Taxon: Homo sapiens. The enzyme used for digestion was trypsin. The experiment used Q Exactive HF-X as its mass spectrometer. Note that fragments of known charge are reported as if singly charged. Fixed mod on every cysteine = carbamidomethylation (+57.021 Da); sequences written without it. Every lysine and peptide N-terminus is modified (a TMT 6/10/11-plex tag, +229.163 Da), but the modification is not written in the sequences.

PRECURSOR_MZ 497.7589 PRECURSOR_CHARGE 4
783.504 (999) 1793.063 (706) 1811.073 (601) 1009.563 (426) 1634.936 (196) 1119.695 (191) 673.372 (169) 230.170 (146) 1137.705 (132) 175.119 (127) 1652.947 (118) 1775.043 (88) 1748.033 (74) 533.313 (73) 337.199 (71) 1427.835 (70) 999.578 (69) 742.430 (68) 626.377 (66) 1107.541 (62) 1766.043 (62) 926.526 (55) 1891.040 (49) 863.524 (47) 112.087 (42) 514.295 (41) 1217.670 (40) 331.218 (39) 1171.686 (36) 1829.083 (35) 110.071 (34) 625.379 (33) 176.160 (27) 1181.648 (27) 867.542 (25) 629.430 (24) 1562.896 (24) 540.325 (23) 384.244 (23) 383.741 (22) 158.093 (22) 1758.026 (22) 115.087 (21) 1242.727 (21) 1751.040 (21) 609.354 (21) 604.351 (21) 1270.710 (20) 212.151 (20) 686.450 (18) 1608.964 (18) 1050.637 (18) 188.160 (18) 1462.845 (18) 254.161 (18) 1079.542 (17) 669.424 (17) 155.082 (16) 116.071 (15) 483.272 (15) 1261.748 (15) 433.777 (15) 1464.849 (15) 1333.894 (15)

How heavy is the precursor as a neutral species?
1987.006 Da, from (m/z − 1.00728) × 4.

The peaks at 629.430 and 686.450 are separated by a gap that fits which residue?
The gap equals 57.020 and corresponds to glycine (G), which has a residue mass of 57.021.

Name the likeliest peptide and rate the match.
TTTAS[+79.9663]PRT[+79.9663]PGPKR [firm, 99%]

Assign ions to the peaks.
y1 (175.119), y3 (629.430), y4 (686.450), y5 (783.504), y8 (1217.670), b1 (331.218), b3 (533.313), b4 (604.351), y1-NH3 (158.093), y4-NH3 (669.424), y5-NH3^2 (383.741), y6-H3PO4^2 (433.777), y8-H3PO4 (1119.695), b5-H3PO4 (673.372), b7-H3PO4 (926.526), b8-H3PO4 (1107.541), Imm-R-NH3 (112.087), whole tag (230.170)

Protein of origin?
Microtubule-actin cross-linking factor 1, isoforms 6/7 (MACF1, O94854), residues 3503 to 3515.